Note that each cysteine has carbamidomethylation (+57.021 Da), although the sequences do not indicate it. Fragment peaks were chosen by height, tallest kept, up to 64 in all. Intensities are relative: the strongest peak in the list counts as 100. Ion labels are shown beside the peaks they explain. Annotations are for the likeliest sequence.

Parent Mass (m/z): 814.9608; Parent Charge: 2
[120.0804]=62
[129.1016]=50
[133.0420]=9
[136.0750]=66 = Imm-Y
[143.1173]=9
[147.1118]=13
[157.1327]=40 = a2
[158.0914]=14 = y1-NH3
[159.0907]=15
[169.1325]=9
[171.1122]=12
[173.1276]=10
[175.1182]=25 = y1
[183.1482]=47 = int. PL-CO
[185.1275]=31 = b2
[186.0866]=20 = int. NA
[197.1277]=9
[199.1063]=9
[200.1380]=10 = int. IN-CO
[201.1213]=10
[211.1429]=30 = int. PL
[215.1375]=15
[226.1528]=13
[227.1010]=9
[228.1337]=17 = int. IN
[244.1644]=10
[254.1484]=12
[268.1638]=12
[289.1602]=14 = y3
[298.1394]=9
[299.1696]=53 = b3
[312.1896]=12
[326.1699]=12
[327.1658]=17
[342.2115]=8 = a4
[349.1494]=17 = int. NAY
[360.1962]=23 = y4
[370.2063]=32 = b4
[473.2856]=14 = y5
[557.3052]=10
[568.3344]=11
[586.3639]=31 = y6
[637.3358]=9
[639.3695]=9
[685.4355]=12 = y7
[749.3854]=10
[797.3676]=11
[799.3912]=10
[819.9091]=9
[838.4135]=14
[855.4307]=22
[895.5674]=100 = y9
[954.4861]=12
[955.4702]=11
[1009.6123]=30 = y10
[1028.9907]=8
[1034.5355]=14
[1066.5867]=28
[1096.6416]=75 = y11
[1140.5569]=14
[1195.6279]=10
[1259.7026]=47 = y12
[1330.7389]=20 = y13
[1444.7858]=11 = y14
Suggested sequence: AINAYSNPLVLIAGGR
Confidence: 99%
Other contenders: nothing close
Modifications: none
Molecular formula: C73H121N21O21
Theoretical neutral mass: 1627.9046 Da
Mass error: +1.5 ppm
Neutral mass: 1627.907 Da
Order taken from the database: A1-I2, P8-L9

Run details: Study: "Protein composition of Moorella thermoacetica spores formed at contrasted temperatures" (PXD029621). The sample was prepared from Moorella thermoacetica ATCC 39073. Sample details: strain: ATCC 39073; material: spores; treatment: sporulation at 55 °C; medium: meat liver agar; extract: total spore protein extract. The peptides come from proteins digested with trypsin. Instrument used: Exactive Plus. Fragmentation used: HCD.